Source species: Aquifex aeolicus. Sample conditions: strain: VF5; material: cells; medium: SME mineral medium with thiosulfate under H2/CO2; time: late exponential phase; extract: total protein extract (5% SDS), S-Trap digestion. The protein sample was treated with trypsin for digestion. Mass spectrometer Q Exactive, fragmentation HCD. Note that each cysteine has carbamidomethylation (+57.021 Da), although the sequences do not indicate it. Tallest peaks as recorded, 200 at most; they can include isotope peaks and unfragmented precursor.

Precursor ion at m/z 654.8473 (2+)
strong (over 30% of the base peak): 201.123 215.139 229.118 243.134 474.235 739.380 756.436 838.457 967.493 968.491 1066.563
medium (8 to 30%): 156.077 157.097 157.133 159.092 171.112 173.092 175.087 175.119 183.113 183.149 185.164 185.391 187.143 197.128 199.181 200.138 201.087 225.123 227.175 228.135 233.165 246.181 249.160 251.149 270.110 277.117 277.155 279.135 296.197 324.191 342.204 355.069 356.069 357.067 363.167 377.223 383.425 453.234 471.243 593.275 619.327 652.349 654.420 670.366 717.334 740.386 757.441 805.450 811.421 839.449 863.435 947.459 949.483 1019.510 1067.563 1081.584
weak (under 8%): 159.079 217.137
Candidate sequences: {"ELVEVSFQMVK": "99%"}
Mass error: +0.4 ppm; Intensity explained: 52%
Fragment matches: 215.14 (a2) | 739.38 (y6) | 967.49 (y8) | 243.13 (b2) | 838.46 (y7) | 1066.56 (y9) | 229.12 (VE internal) | 201.12 (VE-CO internal) | 968.49 (y8 iso1) | 324.19 (b3-H2O) | 652.35 (y5) | 740.39 (y6 iso1) | 949.48 (y8-H2O) | 377.22 (y3) | 1067.56 (y9 iso1) | 225.12 (b2-H2O) | 246.18 (y2) | 363.17 (SFQ internal) | 342.20 (b3) | 453.23 (b4-H2O) | 471.24 (b4)